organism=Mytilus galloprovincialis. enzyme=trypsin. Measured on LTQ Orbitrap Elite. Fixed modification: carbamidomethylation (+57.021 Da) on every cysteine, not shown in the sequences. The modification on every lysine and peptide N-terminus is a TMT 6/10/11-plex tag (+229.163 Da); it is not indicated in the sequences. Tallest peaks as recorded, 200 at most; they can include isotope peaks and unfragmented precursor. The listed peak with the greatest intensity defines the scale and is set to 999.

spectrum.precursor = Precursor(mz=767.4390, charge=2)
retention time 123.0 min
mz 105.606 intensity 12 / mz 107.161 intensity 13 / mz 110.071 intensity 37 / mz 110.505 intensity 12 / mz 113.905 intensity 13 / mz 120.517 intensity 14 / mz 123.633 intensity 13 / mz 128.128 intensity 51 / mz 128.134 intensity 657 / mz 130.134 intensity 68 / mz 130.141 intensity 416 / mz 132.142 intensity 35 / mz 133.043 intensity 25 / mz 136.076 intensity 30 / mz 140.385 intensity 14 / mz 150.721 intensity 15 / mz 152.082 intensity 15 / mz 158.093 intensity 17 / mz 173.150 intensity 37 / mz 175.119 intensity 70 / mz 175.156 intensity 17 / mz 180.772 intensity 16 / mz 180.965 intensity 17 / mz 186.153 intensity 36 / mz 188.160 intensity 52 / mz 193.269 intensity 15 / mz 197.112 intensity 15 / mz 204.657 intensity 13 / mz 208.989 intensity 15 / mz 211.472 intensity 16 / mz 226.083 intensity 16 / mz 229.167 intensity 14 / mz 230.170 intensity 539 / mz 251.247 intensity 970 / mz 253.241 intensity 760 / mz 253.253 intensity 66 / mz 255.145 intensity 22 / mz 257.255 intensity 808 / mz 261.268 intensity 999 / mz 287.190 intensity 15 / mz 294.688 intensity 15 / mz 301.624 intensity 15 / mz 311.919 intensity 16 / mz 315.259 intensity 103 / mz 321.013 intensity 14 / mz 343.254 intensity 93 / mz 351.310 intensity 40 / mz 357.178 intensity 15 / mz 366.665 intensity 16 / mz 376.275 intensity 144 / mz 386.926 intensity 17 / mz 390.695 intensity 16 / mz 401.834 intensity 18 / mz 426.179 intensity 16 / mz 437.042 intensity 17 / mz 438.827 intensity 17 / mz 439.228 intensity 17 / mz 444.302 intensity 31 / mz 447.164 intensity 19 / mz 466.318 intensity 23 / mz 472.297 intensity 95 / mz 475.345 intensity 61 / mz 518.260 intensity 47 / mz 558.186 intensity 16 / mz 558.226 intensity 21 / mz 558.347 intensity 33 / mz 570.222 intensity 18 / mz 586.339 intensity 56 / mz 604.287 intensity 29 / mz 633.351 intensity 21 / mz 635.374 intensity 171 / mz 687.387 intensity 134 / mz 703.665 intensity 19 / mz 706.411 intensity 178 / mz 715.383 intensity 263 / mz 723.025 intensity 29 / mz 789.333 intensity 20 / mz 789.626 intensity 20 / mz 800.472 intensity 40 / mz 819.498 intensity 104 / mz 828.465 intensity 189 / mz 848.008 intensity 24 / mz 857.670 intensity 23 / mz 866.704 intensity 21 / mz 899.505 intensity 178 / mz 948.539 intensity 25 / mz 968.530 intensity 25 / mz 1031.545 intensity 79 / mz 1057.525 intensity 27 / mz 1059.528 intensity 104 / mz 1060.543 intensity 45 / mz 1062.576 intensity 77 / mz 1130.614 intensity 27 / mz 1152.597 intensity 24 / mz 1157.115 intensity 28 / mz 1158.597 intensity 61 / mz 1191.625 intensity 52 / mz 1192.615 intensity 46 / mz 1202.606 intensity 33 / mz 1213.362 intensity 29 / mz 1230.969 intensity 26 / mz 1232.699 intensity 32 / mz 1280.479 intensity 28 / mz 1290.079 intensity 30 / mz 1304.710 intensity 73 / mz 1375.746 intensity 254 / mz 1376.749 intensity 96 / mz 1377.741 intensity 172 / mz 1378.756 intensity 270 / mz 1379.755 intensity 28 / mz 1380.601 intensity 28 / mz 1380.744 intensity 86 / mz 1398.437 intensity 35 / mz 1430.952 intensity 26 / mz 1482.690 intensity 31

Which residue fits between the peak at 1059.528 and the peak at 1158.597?
A residue mass of 99.068, that of valine (V), matches the observed gap of 99.069.

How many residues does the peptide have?
9 residues in total.

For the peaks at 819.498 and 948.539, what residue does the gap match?
gap=129.041; residue=glutamate (E); residue mass=129.043

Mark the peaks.
128.128 is tag reporter | 128.134 is tag reporter | 130.134 is tag reporter | 130.141 is tag reporter | 133.043 is immonium C(cam) | 230.170 is cleaved tag | 315.259 is a1+ | 343.254 is b1+ | 357.178 is internal NEL | 376.275 is y1+ | 444.302 is a2+ | 472.297 is b2+ | 475.345 is y2+ | 558.347 is a3+ | 586.339 is b3+ | 635.374 is y3+ | 687.387 is a4+ | 706.411 is y4+ | 715.383 is b4+ | 800.472 is a5+ | 819.498 is y5+ | 828.465 is b5+ | 899.505 is b6+ | 948.539 is y6+ | 1031.545 is a7+ | 1059.528 is b7+ | 1062.576 is y7+ | 1130.614 is a8+ | 1158.597 is b8+ | 1191.625 is y8+

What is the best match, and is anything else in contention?
LENELACVK
Estimated probability: 99%
Other possibilities: -

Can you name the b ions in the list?
b1, b2, b3, b4, b5, b6, b7 and b8.